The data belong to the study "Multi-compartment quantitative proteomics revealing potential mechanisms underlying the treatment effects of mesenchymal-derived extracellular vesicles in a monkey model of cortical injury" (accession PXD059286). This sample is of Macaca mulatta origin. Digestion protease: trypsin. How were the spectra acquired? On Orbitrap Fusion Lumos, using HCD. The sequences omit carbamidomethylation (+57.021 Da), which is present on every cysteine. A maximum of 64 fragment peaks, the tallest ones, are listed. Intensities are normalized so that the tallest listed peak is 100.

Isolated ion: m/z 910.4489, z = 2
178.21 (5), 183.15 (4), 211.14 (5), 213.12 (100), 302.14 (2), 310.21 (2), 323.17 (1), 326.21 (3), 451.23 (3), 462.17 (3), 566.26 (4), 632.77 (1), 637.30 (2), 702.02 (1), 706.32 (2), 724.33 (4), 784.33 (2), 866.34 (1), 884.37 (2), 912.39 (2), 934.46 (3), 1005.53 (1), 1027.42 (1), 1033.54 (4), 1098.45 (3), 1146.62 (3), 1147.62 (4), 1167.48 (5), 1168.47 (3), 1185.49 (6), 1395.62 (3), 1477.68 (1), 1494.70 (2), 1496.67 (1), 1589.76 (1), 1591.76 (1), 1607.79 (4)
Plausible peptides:
1. TAECPGPAQDASPLVLPP: 0.99
Molecular formula: C79H126N20O27S | Calculated mass: 1818.8822 Da | From protein: Cystatin fetuin-B-type domain-containing protein (EGK_11810, G7MJ29) | Residues: 365-382 | Organism: Macaca mulatta | Order not shown by the fragments: T1-E3, P5-A8, P13-L14
What each peak is: {"y2": 213.12, "y3": 326.21, "b3": 302.14, "b4": 462.17, "b8": 784.33, "b9": 912.39, "b10": 1027.42, "b11": 1098.45, "b12": 1185.49, "b14": 1395.62, "b15": 1494.70, "b16": 1607.79, "b12-H2O": 1167.48, "b12-NH3": 1168.47, "b15-NH3": 1477.68, "b16-H2O": 1589.76, "int. PL-CO": 183.15, "int. PL": 211.14, "int. PLV": 310.21, "int. PGPA": 323.17, "int. PGPAQ": 451.23, "int. PGPAQD": 566.26}